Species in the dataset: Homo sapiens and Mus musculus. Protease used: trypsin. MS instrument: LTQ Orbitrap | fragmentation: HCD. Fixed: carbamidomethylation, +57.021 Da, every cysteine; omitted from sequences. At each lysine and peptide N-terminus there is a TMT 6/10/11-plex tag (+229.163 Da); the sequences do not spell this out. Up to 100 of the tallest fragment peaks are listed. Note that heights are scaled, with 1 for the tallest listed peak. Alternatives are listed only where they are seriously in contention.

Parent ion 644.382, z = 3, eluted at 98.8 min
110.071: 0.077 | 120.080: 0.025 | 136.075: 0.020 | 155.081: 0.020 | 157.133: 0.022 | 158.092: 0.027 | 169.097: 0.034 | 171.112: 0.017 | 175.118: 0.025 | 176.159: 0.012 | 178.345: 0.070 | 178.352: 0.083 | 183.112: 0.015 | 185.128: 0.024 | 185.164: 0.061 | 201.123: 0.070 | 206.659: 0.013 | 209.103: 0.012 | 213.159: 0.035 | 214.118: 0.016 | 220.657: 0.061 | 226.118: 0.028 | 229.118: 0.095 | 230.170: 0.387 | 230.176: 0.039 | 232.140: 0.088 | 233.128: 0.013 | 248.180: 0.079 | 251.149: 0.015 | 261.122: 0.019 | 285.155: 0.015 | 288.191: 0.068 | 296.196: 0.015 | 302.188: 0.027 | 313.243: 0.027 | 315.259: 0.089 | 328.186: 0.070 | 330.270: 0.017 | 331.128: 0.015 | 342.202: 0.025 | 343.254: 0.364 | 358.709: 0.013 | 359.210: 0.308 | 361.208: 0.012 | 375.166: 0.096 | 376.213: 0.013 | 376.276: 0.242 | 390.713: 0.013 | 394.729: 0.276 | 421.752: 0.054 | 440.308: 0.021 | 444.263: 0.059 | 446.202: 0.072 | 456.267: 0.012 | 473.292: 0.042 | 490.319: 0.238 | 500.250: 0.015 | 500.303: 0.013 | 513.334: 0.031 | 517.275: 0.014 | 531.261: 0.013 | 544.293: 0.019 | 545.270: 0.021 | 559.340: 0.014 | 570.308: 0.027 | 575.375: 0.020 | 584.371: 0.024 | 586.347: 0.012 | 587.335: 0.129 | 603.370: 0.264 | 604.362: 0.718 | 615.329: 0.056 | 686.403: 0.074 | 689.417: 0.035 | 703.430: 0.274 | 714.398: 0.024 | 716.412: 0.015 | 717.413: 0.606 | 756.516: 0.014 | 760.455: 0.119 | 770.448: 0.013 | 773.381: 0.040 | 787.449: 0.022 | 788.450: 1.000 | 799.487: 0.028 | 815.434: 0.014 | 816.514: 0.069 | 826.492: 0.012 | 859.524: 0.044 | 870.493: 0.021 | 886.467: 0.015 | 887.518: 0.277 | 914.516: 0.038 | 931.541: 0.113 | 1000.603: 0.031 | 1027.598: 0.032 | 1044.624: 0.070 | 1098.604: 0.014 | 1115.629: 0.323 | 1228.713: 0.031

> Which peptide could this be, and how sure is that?
IPYNAVLDLVNNK [99%]

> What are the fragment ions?
b5 = 788.45; y3 = 604.36; b4 = 717.41; intact tag = 230.17; b1 = 343.25; b8 = 1115.63; b6 = 887.52; y4 = 703.43; b3 = 603.37; y1 = 376.28; y2 = 490.32; y3-NH3 = 587.34; a5 = 760.46; y6 = 931.54; PYN internal = 375.17; LD internal = 229.12; a1 = 315.26; y4-NH3 = 686.40; PYNA internal = 446.20; VLD internal = 328.19; y7 = 1044.62; LD-CO internal = 201.12; y5 = 816.51; VL-CO internal = 185.16; a6 = 859.52; y2-NH3 = 473.29; y6-NH3 = 914.52; a4 = 689.42; VL internal = 213.16; y7-NH3 = 1027.60; b7 = 1000.60; b9 = 1228.71; y5-NH3 = 799.49; LDL internal = 342.20; b2 = 440.31; PYNAV internal = 545.27; b6-NH3 = 870.49; immonium Y = 136.08; a3 = 575.38; PY internal = 261.12; AV internal = 171.11; VN internal = 214.12; NAV internal = 285.16; b8-NH3 = 1098.60; PY-CO internal = 233.13; y3-H2O = 586.35